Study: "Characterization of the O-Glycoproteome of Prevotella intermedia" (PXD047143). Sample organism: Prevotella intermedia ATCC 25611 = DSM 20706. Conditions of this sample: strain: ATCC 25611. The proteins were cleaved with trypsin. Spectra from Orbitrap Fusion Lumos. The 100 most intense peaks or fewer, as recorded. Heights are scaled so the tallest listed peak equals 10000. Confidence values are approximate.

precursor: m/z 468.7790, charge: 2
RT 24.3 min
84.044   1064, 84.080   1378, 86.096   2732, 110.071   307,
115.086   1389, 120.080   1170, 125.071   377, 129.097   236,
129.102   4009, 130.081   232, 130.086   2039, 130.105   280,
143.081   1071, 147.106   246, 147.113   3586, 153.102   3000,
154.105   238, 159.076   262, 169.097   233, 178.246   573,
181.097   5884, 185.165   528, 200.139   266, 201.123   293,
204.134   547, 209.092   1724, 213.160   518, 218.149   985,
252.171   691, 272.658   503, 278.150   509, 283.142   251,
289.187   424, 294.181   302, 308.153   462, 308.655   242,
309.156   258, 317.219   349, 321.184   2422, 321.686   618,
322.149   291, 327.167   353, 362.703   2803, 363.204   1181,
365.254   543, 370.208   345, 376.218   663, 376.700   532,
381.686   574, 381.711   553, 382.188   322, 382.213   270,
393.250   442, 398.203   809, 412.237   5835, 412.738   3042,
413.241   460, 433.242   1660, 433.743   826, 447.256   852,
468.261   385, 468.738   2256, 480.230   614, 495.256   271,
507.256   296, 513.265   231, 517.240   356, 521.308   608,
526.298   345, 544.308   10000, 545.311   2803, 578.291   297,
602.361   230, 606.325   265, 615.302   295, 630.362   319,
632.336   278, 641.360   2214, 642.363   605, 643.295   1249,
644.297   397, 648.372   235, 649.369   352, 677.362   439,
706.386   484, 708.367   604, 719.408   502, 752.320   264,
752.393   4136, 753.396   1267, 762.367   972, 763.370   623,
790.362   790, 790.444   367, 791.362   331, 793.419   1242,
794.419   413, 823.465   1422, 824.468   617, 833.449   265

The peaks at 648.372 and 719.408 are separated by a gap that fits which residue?
The residue mass of alanine (A) is 71.037, which matches the gap of 71.036.

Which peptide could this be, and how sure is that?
{"LVT(-h2o)PPASAAK": "90%"}

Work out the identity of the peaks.
147.113 is y1; 218.149 is y2; 289.187 is y3; 376.218 is y4; 447.256 is y5; 544.308 is y6; 272.658 is y6++; 641.360 is y7; 321.184 is y7++; 362.703 is y8++; 823.465 is y9; 412.237 is y9++; 213.160 is b2; 393.250 is b4; 648.372 is b7; 719.408 is b8; 790.444 is b9; 129.102 is y1-H2O; 130.086 is y1-NH3; 200.139 is y2-H2O; 201.123 is y2-NH3; 526.298 is y6-H2O; 706.386 is y8-H2O; 630.362 is b7-H2O; 185.165 is a2; 365.254 is a4; 115.086 is internal AA-CO; 143.081 is internal AA; 153.102 is internal T(-h2o)P-CO; 159.076 is internal AS; 169.097 is internal PA; 181.097 is internal T(-h2o)P; 278.150 is internal T(-h2o)PP; 327.167 is internal PASA; 398.203 is internal PASAA; 495.256 is internal PPASAA; 84.080 is K-NH3 immonium; 86.096 is L/I immonium; 130.105 is y1-H2O 13C; 154.105 is internal T(-h2o)P-CO 13C; 321.686 is y7++ 13C; 363.204 is y8++ 13C; 412.738 is y9++ 13C; 413.241 is y9++ 13C2; 545.311 is y6 13C; 642.363 is y7 13C; 824.468 is y9 13C

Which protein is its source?
Lipocalin-like domain-containing protein (CUB97_07310, A0A2M8MA30), residues 191 to 200; it is shared, with other genes numbering 13.

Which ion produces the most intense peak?
The ion y6 accounts for m/z 544.308: the last 6 residues (PASAAK), charge 1+.